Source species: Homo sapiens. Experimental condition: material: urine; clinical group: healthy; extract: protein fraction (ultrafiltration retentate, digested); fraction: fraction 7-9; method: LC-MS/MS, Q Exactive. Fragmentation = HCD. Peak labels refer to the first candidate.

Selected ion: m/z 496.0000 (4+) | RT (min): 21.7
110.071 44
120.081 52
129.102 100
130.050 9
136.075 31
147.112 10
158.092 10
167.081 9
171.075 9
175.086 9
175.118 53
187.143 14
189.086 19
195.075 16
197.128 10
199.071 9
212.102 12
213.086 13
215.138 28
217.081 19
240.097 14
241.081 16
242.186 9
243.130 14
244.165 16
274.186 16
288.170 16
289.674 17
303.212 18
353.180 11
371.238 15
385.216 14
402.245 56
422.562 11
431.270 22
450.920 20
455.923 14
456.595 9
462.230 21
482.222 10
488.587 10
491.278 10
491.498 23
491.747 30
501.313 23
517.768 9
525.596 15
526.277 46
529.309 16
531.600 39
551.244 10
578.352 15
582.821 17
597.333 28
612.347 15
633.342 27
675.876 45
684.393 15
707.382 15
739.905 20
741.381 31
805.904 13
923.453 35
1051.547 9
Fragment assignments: y1+ +R 175.118 | y2+ +K 303.212 | y3+ +Q 431.270 | y4++ +F 289.674 | y5+ +E 707.382 | y7+ +SE 923.453 | y7++ 462.230 | y8+ +K 1051.547 | y8++ 526.277 | y9++ +L 582.821 | y10++ +T 633.342 | y10+++ 422.562 | y12++ +SE 741.381 | y13++ +E 805.904 | y1-NH3+ 158.092 | y8-NH3++ 517.768 | b2-H2O+ 240.097 | b2-NH3+ 241.081 | b3-H2O+ 353.180 | b4-H2O+ 482.222 | p-H2O++++ 491.498 | p-NH3++++ 491.747 | imm. F 120.081
Candidate sequences:
1) QELESETLKSEEFQKR: 90%
Intensity explained: 38%; Backbone bonds with an ion: 11 of 15; Organism: Homo sapiens; Observed mass: 1979.971 Da; Residues whose order the peaks leave open: Q1-L3, S5-E6, S10-E11